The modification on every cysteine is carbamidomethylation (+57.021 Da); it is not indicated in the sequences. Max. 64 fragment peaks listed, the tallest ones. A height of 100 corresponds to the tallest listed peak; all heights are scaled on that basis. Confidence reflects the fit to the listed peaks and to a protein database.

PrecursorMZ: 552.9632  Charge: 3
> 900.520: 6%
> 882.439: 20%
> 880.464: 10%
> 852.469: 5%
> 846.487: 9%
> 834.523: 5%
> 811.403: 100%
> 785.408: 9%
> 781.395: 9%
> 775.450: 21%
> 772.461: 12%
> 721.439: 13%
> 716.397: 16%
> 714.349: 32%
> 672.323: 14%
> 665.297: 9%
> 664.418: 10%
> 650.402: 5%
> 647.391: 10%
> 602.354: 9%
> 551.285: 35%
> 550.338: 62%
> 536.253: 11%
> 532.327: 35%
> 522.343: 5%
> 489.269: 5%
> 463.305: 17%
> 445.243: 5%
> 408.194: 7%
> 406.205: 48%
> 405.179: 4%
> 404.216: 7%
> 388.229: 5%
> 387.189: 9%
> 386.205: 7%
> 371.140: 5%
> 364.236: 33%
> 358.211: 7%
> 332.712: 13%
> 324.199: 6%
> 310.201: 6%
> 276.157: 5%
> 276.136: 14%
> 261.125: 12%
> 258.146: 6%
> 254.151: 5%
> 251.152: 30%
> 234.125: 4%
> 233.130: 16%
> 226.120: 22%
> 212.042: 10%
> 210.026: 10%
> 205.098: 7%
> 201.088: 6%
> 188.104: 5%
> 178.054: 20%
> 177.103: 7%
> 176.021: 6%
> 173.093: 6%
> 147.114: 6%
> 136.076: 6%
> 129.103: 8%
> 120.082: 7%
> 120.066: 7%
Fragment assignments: 147.114 [y1+], 276.157 [y2+], 404.216 [y3+], 551.285 [y4+], 714.349 [y5+], 811.403 [y6+], 406.205 [y6++], 882.439 [y7+], 251.152 [b2+], 364.236 [b3+], 463.305 [b4+], 550.338 [b5+], 647.391 [b6+], 324.199 [b6++], 775.450 [b7+], 388.229 [b7++], 846.487 [b8+], 129.103 [y1-H2O+], 258.146 [y2-H2O+], 386.205 [y3-H2O+], 387.189 [y3-NH3+], 532.327 [b5-H2O+], 522.343 [a5+], 226.120 [int PQ], 233.130 [int PY-CO], 261.125 [int PY], 276.136 [int FQ], 405.179 [int FQE], 408.194 [int PYF], 536.253 [int PYFQ], 665.297 [int PYFQE], 120.082 [imm F], 136.076 [imm Y]
Likeliest peptide: LHLVSPQAPYFQEK
How sure: 99%
Mods: none
Bond coverage: 12 of 13
Organism: Kuenenia stuttgartiensis
Measured neutral mass: 1655.868 Da

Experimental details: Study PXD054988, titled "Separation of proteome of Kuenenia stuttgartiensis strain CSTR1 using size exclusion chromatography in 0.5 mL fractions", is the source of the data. Sample species: Candidatus Kuenenia stuttgartensis. Experimental condition: run type: fraction series; strain: CSTR1; material: cell extract; extract: size exclusion fraction F18 (0.5 mL); fraction: F18. Proteins were subjected to digestion with trypsin. The measurements used Orbitrap Fusion as the mass spectrometer and HCD for fragmentation.